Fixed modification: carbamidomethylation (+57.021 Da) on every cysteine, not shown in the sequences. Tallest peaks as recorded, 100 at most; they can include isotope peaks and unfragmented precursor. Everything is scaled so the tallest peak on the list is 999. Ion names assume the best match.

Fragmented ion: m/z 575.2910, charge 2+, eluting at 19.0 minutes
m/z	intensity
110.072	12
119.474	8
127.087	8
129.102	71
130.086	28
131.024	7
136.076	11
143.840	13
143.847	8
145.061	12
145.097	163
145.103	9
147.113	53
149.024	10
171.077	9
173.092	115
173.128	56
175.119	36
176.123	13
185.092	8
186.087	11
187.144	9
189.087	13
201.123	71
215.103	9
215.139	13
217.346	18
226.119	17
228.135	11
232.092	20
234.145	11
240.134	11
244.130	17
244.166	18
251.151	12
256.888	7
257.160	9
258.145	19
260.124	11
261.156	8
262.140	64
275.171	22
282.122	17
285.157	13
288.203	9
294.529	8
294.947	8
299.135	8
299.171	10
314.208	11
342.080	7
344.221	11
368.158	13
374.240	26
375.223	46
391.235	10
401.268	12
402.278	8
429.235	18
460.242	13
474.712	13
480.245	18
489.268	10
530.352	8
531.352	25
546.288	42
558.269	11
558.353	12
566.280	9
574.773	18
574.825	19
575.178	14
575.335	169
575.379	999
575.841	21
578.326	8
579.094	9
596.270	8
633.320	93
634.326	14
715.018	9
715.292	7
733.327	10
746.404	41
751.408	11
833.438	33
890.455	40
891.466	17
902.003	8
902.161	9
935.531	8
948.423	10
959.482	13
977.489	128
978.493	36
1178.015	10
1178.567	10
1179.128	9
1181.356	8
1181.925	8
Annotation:
ion	m/z
y1-H2O	129.102
y1-NH3	130.086
internal SG	145.061
a2	145.097
y1	147.113
b2	173.092
internal SL-CO	173.128
internal SL	201.123
internal DV	215.103
internal VQ	228.135
internal SGS	232.092
y2-H2O	257.160
y2-NH3	258.145
b3	260.124
y2	275.171
b4-H2O	299.135
y3	374.240
y10-H2O++	480.245
y4	489.268
y5	546.288
parent-H2O++	566.280
y6	633.320
y6 isotope	634.326
y7	746.404
y8	833.438
y9	890.455
y9 isotope	891.466
y10-H2O	959.482
y10	977.489
y10 isotope	978.493
Ranked matches:
  TASGSLSGDVQK, firm, 99%
PTMs: none; Calculated mass: 1148.5673 Da; Precursor error: +0.1 ppm; Intensity explained: 37%; Backbone bonds with an ion: 10 of 11; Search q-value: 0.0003; Protein: Uncharacterized protein (A0A0F7SR99); Protein positions: 409-420; Taxon: Phaffia rhodozyma; Order not fixed by the main ion series: T1-A2

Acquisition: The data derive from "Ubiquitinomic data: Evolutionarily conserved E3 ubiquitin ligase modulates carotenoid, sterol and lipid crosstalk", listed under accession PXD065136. Sampled organism(s): Phaffia rhodozyma. Experimental condition: strain: CBS 6938; material: cells; time: 12 h culture; extract: K-ε-GG ubiquitin remnant peptide enrichment. Peptides were generated by digestion with trypsin. Acquisition details: instrument Q Exactive HF-X, fragmentation HCD.